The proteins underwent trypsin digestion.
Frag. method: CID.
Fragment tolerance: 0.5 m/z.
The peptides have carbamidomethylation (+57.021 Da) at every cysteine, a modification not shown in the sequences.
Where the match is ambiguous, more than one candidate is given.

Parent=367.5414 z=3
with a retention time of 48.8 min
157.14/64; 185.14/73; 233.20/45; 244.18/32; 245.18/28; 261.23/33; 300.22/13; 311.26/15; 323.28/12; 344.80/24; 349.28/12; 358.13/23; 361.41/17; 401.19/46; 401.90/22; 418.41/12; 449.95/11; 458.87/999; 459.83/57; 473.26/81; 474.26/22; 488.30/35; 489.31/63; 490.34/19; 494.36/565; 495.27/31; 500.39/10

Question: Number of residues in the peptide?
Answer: A total of 10 residues.

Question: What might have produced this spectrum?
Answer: SPDSIKQAVR
P(correct): 95%

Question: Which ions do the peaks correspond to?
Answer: 458.87 y8++, 473.26 y4, 185.14 b2, 401.19 y7++, 474.26 y4 13C

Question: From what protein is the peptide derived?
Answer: Peptidase metallopeptidase domain-containing protein (A0A8W8IYC5), residues 71 to 80.